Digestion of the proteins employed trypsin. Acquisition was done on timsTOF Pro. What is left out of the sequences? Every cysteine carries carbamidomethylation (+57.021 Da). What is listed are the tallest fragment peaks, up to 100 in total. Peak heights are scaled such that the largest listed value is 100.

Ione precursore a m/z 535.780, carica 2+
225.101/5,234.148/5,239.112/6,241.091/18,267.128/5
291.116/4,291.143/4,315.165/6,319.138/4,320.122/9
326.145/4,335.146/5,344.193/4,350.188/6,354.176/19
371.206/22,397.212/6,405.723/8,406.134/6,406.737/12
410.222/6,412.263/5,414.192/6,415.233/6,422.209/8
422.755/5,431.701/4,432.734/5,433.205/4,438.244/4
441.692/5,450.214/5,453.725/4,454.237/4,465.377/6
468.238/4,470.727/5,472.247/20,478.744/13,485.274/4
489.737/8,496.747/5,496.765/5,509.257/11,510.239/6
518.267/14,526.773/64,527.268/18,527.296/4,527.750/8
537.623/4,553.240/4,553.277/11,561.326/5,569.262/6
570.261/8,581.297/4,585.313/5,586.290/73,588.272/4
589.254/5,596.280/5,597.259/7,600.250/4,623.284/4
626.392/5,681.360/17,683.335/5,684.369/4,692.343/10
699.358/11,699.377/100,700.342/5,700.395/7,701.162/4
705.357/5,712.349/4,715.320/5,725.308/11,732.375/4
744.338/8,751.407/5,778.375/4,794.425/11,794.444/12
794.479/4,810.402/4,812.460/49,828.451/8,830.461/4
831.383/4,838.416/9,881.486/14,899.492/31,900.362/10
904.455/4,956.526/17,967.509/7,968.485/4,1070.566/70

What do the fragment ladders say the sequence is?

Neutral precursor mass: 1069.545 Da, from m/z 535.780 at charge 2+.

y ladder (C-terminus first), start = water + proton (19.018):
y2 234.148: +215.130 = a gap consistent with K + S
y3 371.206: +137.058 = H
y4 472.247: +101.041 = T
y5 586.290: +114.043 = N
y6 699.377: +113.087 = L/I
y7 812.460: +113.083 = L/I
y8 899.492: +87.032 = S
y9 956.526: +57.034 = G
End of the y ladder to MH+: 114.03 = N

Together the steps give NGSLLNTH[215.130], with each open stretch written as its mass. I and L are not distinguished.

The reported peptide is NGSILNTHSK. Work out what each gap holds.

215.130: SK, 215.127 by calculation
The peptide's calculated mass is 1069.552 Da.

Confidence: near certain, 99%
Assignments: 234.148 (y2), 239.112 (int. TH), 241.091 (b3-H2O), 326.145 (int. THS), 350.188 (y6 2+), 354.176 (b4-H2O), 371.206 (y3), 406.737 (y7 2+), 453.725 (b9-H2O 2+), 454.237 (y4-H2O), 468.238 (b5-NH3), 472.247 (y4), 485.274 (b5), 526.773 (precursor-H2O 2+), 527.268 (precursor-NH3 2+), 569.262 (y5-NH3), 581.297 (b6-H2O), 586.290 (y5), 681.360 (y6-H2O), 683.335 (b7-NH3), 699.377 (y6), 794.444 (y7-H2O), 812.460 (y7), 881.486 (y8-H2O), 899.492 (y8), 956.526 (y9)